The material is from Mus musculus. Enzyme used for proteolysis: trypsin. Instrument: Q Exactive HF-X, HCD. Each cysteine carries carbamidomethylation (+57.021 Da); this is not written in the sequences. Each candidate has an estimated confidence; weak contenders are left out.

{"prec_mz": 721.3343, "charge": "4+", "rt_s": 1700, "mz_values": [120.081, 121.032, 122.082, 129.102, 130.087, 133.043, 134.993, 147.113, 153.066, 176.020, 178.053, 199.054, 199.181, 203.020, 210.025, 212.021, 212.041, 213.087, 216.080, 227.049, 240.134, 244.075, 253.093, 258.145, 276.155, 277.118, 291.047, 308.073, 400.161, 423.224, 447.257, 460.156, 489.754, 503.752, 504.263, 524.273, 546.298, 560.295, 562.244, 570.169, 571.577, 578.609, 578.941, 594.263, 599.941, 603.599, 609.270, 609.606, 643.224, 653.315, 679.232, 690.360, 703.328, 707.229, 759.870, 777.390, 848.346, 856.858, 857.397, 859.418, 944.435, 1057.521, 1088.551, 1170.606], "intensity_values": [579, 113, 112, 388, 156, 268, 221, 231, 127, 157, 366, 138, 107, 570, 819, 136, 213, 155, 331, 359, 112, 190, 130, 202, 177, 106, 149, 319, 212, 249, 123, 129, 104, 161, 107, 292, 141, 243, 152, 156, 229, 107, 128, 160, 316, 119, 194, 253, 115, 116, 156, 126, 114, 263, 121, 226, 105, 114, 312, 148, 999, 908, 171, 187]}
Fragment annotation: 147.113 -> y(1), 276.155 -> y(2), 423.224 -> y(3), 524.273 -> y(4), 653.315 -> y(5), 857.397 -> y(7), 944.435 -> y(8), 1057.521 -> y(9), 1170.606 -> y(10), 1088.551 -> y(19)++, 308.073 -> b(2), 570.169 -> b(4), 707.229 -> b(5), 460.156 -> b(7)++, 856.858 -> b(14)++, 571.577 -> b(14)+++, 609.270 -> b(15)+++, 129.102 -> y(1)-H2O, 130.087 -> y(1)-NH3, 258.145 -> y(2)-H2O, 244.075 -> b(2)-CH4SO, 848.346 -> b(14)-NH3++, 133.043 -> a(1), 679.232 -> a(5), 213.087 -> internal PD, 253.093 -> internal DH, 277.118 -> internal FE, 400.161 -> internal FDH, 120.081 -> Imm-F, 609.606 -> b(15)+++ isotope
Possible identities:
1. CM(+15.99)FDHPDAEKTLNHLISGFETFEK (near certain)
Modifications: oxidation on M2
Explained intensity: 54%
Bond coverage: 13 of 23
Source protein: Endoribonuclease Dicer (Dicer1, Q8R418)
Residues: 1642-1665
Organism: Mus musculus
Neutral mass: 2881.308 Da